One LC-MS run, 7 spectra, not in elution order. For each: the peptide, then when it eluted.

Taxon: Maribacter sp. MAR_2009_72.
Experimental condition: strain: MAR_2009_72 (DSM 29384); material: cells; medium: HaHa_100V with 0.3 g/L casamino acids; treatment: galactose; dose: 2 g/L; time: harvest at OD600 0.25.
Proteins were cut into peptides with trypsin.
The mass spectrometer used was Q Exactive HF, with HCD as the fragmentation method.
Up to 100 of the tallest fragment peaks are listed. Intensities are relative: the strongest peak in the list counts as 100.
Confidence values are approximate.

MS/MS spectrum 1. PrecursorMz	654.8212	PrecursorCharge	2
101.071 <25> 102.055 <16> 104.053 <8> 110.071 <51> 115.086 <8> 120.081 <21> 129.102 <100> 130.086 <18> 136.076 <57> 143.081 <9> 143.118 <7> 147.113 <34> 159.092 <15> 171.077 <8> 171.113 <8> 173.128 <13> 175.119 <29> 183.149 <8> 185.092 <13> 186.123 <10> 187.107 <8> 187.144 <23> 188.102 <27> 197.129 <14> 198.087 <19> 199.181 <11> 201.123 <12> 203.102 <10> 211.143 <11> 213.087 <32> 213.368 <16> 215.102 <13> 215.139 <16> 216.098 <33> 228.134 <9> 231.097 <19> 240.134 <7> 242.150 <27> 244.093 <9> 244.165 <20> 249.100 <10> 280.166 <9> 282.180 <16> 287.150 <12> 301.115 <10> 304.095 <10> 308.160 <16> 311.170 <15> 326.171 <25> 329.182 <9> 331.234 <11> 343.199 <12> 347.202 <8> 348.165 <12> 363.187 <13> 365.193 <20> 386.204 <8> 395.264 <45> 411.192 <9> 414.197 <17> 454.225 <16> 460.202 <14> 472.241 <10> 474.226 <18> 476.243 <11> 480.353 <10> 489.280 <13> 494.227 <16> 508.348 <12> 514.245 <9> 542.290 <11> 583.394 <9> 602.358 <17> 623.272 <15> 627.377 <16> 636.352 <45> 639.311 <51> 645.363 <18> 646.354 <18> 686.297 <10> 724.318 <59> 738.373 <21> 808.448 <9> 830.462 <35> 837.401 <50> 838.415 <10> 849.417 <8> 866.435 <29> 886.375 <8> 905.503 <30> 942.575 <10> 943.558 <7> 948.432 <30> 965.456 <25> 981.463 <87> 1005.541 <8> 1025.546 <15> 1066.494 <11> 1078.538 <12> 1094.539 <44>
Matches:
  ETIQITEMSEK (prob. 0.99)
Matched peaks: 147.113 y1; 363.187 y3; 494.227 y4; 623.272 y5; 724.318 y6; 837.401 y7; 965.456 y8; 1078.538 y9; 231.097 b2; 472.241 b4; 129.102 y1-H2O; 130.086 y1-NH3; 948.432 y8-NH3; 474.226 y8-H2O++; 213.087 b2-H2O; 326.171 b3-H2O; 454.225 b4-H2O; 102.055 a1; 203.102 a2; 343.199 internal TIQ; 101.071 immonium Q; 104.053 immonium M
Apparently also in the isolation window: NTIDQVYETAR (2+, m/z 655.32): 175.119 y1; 216.098 b2; 329.182 b3; 347.202 y3; 476.243 y4; 639.311 y5; 738.373 y6; 866.435 y7; 981.463 y8; 1094.539 y9
Elution time: 40.7 minutes

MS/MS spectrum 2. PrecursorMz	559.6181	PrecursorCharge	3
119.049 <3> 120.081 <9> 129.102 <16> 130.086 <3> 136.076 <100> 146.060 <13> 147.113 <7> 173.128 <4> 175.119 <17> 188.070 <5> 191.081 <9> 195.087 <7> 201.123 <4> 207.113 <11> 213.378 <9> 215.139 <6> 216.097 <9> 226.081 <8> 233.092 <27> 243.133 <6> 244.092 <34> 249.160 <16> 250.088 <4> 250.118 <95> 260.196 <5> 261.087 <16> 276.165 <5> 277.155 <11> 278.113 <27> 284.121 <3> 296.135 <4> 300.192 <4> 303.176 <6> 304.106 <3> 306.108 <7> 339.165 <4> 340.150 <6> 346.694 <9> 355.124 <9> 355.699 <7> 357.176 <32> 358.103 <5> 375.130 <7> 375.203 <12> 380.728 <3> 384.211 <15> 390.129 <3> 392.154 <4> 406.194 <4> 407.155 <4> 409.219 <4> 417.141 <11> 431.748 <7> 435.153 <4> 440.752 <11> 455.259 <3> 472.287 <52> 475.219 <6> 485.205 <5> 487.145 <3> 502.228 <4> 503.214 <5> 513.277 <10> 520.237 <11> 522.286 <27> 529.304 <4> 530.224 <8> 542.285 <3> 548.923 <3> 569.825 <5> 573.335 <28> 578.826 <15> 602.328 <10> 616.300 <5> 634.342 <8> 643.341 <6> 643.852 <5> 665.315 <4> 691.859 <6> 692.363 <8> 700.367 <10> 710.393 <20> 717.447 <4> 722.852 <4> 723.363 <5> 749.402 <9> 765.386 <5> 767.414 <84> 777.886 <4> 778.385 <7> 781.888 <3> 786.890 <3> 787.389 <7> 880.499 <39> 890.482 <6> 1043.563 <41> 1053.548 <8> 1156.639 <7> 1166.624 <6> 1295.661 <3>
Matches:
  NYNEIYIGHTPVTR (prob. 0.99)
Matched peaks: 175.119 y1; 276.165 y2; 472.287 y4; 573.335 y5; 710.393 y6; 355.699 y6++; 767.414 y7; 384.211 y7++; 880.499 y8; 440.752 y8++; 1043.563 y9; 522.286 y9++; 1156.639 y10; 578.826 y10++; 643.341 y11++; 700.367 y12++; 278.113 b2; 392.154 b3; 455.259 y4-NH3; 346.694 y6-H2O++; 749.402 y7-H2O; 375.203 y7-H2O++; 431.748 y8-H2O++; 513.277 y9-H2O++; 569.825 y10-H2O++; 634.342 y11-H2O++; 691.859 y12-NH3++; 261.087 b2-NH3; 375.130 b3-NH3; 250.118 a2; 173.128 internal VT-CO; 195.087 internal GH; 201.123 internal VT; 215.139 internal EI-CO; 216.097 internal NE-CO; 226.081 internal NE-H2O; 243.133 internal EI; 244.092 internal NE; 249.160 internal IY-CO; 277.155 internal IY; 296.135 internal GHT; 339.165 internal NEI-H2O; 357.176 internal NEI; 406.194 internal EIY; 407.155 internal YNE; 409.219 internal IGHT; 520.237 internal YNEI; 136.076 immonium Y; 692.363 y12-NH3++ iso1
Elution time: 39.7 minutes

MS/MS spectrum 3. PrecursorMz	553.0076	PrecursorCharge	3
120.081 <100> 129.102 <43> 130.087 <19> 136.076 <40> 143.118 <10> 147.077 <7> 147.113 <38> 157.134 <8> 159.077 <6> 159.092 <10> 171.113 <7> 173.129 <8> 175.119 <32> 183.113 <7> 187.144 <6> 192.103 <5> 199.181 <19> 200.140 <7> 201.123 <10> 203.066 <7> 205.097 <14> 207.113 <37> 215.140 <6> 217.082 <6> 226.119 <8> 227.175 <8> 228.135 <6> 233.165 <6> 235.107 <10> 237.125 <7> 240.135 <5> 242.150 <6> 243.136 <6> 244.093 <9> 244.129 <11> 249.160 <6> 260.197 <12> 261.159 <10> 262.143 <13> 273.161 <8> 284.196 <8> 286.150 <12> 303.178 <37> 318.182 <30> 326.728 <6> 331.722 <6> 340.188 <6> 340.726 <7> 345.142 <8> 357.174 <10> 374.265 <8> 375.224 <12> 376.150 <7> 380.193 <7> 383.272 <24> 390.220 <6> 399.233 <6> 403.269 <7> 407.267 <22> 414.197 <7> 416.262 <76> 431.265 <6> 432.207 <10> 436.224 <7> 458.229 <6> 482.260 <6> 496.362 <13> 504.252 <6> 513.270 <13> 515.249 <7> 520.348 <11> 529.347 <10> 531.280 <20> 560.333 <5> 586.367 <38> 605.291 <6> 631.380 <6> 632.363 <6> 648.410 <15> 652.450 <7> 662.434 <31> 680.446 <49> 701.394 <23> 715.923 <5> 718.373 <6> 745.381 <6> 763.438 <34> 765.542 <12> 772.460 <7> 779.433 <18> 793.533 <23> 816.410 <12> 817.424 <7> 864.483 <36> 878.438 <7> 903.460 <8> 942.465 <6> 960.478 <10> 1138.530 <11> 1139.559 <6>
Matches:
  ILRLPSLTDQIFIK (prob. 0.99)
Matched peaks: 147.113 y1; 260.197 y2; 407.267 y3; 520.348 y4; 648.410 y5; 763.438 y6; 864.483 y7; 715.923 y12++; 772.460 y13++; 227.175 b2; 383.272 b3; 496.362 b4; 680.446 b6; 340.726 b6++; 793.533 b7; 129.102 y1-H2O; 130.087 y1-NH3; 631.380 y5-NH3; 662.434 b6-H2O; 331.722 b6-H2O++; 560.333 b10-H2O++; 199.181 a2; 652.450 a6; 345.142 internal TDQ; 357.174 internal DQI; 120.081 immonium F
Elution time: 66.7 minutes

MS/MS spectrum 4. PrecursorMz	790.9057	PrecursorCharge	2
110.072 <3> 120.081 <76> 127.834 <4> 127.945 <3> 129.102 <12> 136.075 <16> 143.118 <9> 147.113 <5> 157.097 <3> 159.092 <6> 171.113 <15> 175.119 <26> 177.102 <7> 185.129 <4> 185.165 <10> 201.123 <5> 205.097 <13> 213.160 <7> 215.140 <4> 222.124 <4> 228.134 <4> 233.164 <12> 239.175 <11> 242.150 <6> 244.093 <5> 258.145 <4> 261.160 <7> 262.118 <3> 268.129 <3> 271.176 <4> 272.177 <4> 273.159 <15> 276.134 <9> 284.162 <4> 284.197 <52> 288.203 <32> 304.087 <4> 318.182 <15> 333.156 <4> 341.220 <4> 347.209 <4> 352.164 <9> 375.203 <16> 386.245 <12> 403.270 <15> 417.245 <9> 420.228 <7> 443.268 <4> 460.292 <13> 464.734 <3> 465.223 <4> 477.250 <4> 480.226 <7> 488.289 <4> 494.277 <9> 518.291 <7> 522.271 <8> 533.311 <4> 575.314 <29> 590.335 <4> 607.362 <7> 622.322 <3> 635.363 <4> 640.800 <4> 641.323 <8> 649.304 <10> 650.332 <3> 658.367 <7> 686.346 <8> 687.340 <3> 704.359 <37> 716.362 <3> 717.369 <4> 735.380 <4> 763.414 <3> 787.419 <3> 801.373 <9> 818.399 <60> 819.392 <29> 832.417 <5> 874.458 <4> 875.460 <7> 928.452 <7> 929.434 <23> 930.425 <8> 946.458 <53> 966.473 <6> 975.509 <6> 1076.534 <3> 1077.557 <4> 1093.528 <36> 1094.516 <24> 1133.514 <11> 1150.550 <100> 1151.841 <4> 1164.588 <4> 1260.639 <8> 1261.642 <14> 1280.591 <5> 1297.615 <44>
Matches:
  LGIFGFQNEGTELR (prob. 0.99)
Matched peaks: 175.119 y1; 288.203 y2; 417.245 y3; 518.291 y4; 575.314 y5; 704.359 y6; 818.399 y7; 946.458 y8; 1093.528 y9; 1150.550 y10; 1297.615 y11; 171.113 b2; 284.197 b3; 488.289 b5; 763.414 b7; 271.176 y2-NH3; 686.346 y6-H2O; 801.373 y7-NH3; 928.452 y8-H2O; 929.434 y8-NH3; 465.223 y8-NH3++; 1133.514 y10-NH3; 1280.591 y11-NH3; 640.800 y11-NH3++; 143.118 a2; 460.292 a5; 177.102 internal FG-CO; 205.097 internal FG; 233.164 internal IF-CO; 244.093 internal NE; 261.160 internal IF; 276.134 internal FQ; 318.182 internal GIF; 333.156 internal GFQ; 352.164 internal FGF; 375.203 internal GIFG; 480.226 internal FGFQ; 120.081 immonium F
Elution time: 70.5 minutes

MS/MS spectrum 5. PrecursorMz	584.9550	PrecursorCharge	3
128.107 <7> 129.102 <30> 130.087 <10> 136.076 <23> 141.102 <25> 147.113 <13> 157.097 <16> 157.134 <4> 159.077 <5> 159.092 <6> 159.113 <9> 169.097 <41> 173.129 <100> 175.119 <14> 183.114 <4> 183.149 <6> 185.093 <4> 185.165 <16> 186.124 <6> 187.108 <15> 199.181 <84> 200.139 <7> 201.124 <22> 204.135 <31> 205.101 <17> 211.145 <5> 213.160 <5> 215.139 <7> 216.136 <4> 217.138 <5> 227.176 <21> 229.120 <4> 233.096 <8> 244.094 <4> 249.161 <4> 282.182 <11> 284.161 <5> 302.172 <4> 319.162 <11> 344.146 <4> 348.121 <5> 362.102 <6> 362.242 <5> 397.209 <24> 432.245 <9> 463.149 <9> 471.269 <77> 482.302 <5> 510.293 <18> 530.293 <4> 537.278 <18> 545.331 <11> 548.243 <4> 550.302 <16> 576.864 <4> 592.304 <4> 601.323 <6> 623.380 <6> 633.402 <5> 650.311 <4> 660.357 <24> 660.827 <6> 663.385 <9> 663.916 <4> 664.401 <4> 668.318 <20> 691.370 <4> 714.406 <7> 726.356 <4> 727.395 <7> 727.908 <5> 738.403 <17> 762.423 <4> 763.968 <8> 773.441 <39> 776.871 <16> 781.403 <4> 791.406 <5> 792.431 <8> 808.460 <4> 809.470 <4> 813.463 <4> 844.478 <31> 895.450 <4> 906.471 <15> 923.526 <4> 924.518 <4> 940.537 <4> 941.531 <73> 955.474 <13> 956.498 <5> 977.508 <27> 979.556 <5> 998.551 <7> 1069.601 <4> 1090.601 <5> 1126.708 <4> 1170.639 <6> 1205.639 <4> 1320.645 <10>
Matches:
  SITMDDIANEIGMSKK (prob. 0.99)
Matched peaks: 147.113 y1; 362.242 y3; 550.302 y5; 663.385 y6; 792.431 y7; 906.471 y8; 977.508 y9; 1090.601 y10; 1320.645 y12; 660.827 y12++; 726.356 y13++; 776.871 y14++; 201.124 b2; 302.172 b3; 548.243 b5; 129.102 y1-H2O; 130.087 y1-NH3; 183.114 b2-H2O; 284.161 b3-H2O; 173.129 a2; 344.146 internal DDI; 348.121 internal TMD; 362.102 internal MDD; 463.149 internal TMDD
Apparently also in the isolation window: IIPAIDIIDGK (2+, m/z 584.35): 204.135 y2; 227.176 b2; 319.162 y3; 432.245 y4; 545.331 y5; 623.380 b6; 660.357 y6; 773.441 y7; 844.478 y8; 941.531 y9
Elution time: 64.0 minutes

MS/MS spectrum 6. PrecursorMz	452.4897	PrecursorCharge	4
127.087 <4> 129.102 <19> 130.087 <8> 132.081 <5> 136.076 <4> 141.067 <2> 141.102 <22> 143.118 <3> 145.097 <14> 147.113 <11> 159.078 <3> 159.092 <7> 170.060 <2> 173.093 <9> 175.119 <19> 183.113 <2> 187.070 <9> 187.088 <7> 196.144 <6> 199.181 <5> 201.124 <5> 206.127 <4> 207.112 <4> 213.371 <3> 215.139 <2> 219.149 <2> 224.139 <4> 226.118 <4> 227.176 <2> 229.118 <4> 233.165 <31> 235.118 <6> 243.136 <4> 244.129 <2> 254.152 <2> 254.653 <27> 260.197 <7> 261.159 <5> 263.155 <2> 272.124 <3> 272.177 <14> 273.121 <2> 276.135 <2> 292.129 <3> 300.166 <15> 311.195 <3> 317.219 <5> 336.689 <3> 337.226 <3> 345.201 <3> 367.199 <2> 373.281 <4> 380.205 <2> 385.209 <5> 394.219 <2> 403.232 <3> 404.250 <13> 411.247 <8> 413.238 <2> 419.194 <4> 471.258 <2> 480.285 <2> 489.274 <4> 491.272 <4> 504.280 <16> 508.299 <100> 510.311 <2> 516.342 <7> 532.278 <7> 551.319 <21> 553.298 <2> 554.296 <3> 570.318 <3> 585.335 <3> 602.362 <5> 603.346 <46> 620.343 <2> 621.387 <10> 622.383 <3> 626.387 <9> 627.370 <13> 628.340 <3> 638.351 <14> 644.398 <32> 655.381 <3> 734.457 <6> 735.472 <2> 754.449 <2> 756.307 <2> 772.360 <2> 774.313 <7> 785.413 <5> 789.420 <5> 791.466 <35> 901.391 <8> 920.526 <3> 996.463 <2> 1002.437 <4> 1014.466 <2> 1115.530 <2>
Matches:
  ATNDKDELGELIPHVR (prob. 0.99)
Matched peaks: 175.119 y1; 411.247 y3; 206.127 y3++; 508.299 y4; 254.653 y4++; 621.387 y5; 311.195 y5++; 734.457 y6; 920.526 y8; 173.093 b2; 394.219 y3-NH3; 491.272 y4-NH3; 756.307 b7-H2O; 145.097 a2; 413.238 internal LGEL
Elution time: 50.2 minutes

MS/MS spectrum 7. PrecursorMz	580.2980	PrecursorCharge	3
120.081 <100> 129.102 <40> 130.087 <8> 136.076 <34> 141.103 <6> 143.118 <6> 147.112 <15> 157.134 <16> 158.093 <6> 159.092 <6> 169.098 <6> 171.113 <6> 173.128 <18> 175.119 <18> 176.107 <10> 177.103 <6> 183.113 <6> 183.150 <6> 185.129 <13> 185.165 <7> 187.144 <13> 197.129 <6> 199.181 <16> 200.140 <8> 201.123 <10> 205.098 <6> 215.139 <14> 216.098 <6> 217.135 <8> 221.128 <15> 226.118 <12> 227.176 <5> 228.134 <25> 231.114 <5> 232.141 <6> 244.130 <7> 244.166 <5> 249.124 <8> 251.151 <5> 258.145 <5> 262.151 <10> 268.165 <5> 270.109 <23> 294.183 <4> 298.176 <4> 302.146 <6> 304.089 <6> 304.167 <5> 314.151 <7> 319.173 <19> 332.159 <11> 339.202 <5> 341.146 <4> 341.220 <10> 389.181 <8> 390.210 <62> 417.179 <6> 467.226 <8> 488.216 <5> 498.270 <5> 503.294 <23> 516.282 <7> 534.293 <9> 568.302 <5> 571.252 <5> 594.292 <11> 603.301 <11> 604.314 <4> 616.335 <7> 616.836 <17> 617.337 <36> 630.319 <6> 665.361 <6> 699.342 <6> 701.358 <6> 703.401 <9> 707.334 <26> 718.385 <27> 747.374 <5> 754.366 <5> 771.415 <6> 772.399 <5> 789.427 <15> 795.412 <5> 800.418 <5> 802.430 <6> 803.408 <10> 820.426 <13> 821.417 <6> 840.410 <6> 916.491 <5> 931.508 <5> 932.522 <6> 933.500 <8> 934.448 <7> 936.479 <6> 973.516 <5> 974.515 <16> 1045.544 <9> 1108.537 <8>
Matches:
  FTTLAPGDFATNIASGR (prob. 0.99)
Matched peaks: 175.119 y1; 232.141 y2; 319.173 y3; 390.210 y4; 503.294 y5; 617.337 y6; 718.385 y7; 789.427 y8; 1108.537 y11; 603.301 y12++; 249.124 b2; 534.293 b5; 158.093 y1-NH3; 302.146 y3-NH3; 701.358 y7-NH3; 771.415 y8-H2O; 772.399 y8-NH3; 594.292 y12-H2O++; 231.114 b2-H2O; 332.159 b3-H2O; 516.282 b5-H2O; 221.128 a2; 216.098 internal ASG; 226.118 internal APG; 270.109 internal PGD; 339.202 internal LAPG; 341.146 internal APGD; 417.179 internal PGDF; 488.216 internal PGDFA; 120.081 immonium F
Elution time: 60.8 minutes